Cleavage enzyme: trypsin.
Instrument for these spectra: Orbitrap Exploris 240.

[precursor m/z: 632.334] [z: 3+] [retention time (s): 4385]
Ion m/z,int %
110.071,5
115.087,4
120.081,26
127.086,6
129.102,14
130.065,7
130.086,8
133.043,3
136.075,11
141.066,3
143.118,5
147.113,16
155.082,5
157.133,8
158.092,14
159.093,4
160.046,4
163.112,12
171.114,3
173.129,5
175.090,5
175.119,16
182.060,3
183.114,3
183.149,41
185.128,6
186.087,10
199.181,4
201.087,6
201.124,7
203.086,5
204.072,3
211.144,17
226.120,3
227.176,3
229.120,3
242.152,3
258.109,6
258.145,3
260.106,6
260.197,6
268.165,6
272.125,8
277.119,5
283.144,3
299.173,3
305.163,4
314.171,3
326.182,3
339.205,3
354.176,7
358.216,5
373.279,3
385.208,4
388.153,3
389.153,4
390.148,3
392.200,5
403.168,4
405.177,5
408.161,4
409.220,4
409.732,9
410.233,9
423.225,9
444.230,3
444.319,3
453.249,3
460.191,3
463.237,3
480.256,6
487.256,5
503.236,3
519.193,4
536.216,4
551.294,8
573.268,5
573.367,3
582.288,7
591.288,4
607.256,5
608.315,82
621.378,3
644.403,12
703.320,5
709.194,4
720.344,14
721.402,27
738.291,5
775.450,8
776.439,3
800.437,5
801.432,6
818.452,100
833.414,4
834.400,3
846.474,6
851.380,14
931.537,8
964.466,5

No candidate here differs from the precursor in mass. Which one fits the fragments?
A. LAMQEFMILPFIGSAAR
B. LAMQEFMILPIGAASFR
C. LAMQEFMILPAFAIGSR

Option: B; peptide: LAMQEFMILPIGAASFR. b and y ion matches: 11 for A, 15 for B and 11 for C.

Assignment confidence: 0.99
Peaks accounted for: 120.081 imm F, 143.118 IG-CO internal, 157.133 a2, 158.092 y1-NH3, 171.114 IG internal, 175.090 AM-CO internal, 175.119 y1, 183.149 LP-CO internal, 185.128 b2, 199.181 IL-CO internal, 203.086 AM internal, 211.144 LP internal, 227.176 IL internal, 242.152 IGA internal, 258.109 QE internal, 260.106 MQ internal, 268.165 PIG internal, 277.119 EF internal, 305.163 y2-NH3, 339.205 PIGA internal, 358.216 MIL internal, 389.153 MQE internal, 390.148 EFM-H2O internal, 392.200 FMI internal, 405.177 QEF internal, 408.161 EFM internal, 409.220 y3, 409.732 y8^2, 410.233 y8^2 13C, 444.230 b4, 480.256 y4, 536.216 MQEF internal, 551.294 y5, 573.268 b5, 591.288 y6-NH3, 608.315 y6, 703.320 b6-NH3, 720.344 b6, 721.402 y7, 800.437 y8-H2O, 801.432 y8-NH3, 818.452 y8, 851.380 b7, 931.537 y9, 964.466 b8